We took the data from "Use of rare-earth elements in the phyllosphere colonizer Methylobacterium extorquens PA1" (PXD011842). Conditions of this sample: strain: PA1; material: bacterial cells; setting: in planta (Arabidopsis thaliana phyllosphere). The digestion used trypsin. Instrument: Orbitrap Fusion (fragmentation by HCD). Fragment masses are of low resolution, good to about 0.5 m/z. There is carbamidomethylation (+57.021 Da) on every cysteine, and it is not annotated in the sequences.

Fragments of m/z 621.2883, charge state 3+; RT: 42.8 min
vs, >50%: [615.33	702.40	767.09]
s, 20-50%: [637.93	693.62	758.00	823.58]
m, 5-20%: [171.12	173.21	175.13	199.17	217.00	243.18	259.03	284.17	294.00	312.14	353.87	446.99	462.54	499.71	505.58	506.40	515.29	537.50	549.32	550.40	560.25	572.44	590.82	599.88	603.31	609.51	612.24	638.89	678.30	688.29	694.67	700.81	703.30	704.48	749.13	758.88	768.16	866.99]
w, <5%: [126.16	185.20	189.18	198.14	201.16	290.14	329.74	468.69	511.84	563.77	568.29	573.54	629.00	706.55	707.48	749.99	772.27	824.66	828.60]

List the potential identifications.
ESIEEMNHADRFIDR
Certainty: 0.99
Could also be: nothing close

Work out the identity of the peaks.
175.13 → y1
189.18 → a2
199.17 → b2-18
217.00 → b2
290.14 → y2
312.14 → b3-18
446.99 → y7(2+)
515.29 → y8(2+)
549.32 → y13(3+)
572.44 → y9(2+)
615.33 → parent-18(3+)
637.93 → y10(2+)
702.40 → y11(2+)
706.55 → y5
758.00 → y12-18(2+)
767.09 → y12(2+)
823.58 → y13(2+)
866.99 → y14(2+)

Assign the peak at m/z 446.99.
m/z 446.99 is assigned as y7(2+), that is, the last 7 residues (ADRFIDR), charge 2+.

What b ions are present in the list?
b2.